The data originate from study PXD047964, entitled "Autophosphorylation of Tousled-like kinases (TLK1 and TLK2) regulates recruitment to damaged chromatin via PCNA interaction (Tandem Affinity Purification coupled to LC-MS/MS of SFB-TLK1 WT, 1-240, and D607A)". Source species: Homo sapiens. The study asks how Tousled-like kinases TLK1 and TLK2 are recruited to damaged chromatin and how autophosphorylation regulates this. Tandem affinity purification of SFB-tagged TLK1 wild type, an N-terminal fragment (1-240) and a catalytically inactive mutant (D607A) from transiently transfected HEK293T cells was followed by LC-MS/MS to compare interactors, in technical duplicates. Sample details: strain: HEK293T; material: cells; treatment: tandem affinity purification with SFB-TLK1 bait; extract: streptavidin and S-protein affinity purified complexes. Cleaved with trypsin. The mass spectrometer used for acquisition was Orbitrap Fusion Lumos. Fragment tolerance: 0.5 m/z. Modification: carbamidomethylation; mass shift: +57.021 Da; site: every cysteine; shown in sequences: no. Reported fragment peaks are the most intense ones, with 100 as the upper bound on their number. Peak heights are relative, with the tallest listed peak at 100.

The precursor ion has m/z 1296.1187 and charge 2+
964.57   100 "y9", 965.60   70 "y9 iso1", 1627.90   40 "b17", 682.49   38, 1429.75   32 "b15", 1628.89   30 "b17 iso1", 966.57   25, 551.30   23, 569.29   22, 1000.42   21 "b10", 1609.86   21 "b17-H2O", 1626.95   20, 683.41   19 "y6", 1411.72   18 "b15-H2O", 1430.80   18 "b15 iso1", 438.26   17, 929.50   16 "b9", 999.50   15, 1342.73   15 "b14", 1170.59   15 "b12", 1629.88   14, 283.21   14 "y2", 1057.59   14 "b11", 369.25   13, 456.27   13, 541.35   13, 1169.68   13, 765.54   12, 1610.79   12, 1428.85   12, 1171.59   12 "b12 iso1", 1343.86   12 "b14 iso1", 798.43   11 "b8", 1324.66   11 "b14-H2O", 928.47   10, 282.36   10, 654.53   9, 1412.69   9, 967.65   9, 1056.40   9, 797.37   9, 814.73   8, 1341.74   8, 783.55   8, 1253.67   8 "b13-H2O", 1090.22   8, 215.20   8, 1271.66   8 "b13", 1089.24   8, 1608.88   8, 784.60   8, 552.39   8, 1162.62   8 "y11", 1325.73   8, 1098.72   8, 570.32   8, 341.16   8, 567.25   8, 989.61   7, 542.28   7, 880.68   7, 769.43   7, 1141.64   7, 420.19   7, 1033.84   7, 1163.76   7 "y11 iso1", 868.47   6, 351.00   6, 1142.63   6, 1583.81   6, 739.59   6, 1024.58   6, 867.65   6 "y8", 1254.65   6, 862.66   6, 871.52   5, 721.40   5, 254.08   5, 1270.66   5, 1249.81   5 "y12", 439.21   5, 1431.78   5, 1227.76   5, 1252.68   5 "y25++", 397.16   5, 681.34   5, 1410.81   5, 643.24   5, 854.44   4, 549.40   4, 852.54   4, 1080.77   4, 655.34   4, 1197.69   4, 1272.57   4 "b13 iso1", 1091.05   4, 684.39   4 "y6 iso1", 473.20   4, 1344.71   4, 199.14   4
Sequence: SN(+0.98)SSGNLHMAGLTASPTPPSSSIITY (prob. 0.50) / SNSSGN(+0.98)LHMAGLTASPTPPSSSIITY (prob. 0.35) / none of these (prob. 0.15)
These differ only in where the modification sits.
From protein: Serine/threonine-protein kinase tousled-like 1 (TLK1, Q9UKI8)
Observed mass: 2590.223 Da